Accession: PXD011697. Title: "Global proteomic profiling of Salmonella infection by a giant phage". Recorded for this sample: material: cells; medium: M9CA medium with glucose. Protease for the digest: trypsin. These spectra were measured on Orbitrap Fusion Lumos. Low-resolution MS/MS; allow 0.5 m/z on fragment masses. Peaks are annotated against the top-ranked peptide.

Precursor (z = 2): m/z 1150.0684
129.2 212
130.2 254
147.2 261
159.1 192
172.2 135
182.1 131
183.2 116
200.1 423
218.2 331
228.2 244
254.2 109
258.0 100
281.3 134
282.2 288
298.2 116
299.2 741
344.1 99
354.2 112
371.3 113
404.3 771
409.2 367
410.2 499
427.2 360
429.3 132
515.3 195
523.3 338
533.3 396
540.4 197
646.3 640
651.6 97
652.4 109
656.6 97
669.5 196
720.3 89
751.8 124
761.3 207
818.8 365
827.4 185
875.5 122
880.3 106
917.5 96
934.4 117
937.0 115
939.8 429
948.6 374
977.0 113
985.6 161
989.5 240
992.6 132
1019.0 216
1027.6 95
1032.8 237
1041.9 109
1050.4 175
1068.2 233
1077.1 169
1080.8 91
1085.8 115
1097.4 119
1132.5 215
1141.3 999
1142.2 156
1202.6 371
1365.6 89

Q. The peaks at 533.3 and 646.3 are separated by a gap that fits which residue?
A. That is a gap of 113.0, so it matches leucine or isoleucine (L/I) (residue mass 113.1).

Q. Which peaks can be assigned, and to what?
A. 1141.3 (precursor-H2O(2+)) | 404.3 (y(3)) | 299.2 (b(3)) | 646.3 (y(5)) | 410.2 (b(4)-NH3) | 200.1 (b(2)) | 533.3 (y(4)) | 948.6 (b(16)(2+)) | 1202.6 (y(10)) | 409.2 (b(4)-H2O) | 427.2 (b(4)) | 523.3 (b(5)-NH3) | 218.2 (y(2)) | 282.2 (b(3)-NH3) | 147.2 (y(1)) | 130.2 (y(1)-NH3) | 989.5 (y(8)) | 129.2 (y(1)-H2O) | 761.3 (y(6)) | 540.4 (b(5)) | 669.5 (b(6)) | 515.3 (y(4)-H2O) | 159.1 (imm. W) | 827.4 (b(14)(2+)) | 1050.4 (y(17)(2+)) | 1077.1 (b(18)(2+) or y(18)-H2O(2+)) | 172.2 (a(2)) | 281.3 (b(3)-H2O) | 182.1 (b(2)-H2O) | 875.5 (y(7)-NH3) | 1097.4 (b(9)) | 934.4 (b(8)) | 937.0 (y(15)(2+)) | 652.4 (b(6)-NH3) | 917.5 (b(8)-NH3) | 1365.6 (y(11))

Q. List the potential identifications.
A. QAVQIEQHYGRPMDIEWAK [confident, 99%]

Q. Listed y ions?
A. y1, y2, y3, y4, y5, y6, y8, y10, y11, y15 and y17.

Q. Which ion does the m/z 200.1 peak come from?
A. Ion b(2) is the peak at m/z 200.1: the first 2 residues (QA), charge 1+.

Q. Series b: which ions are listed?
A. b2, b3, b4, b5, b6, b8, b9, b14 and b16.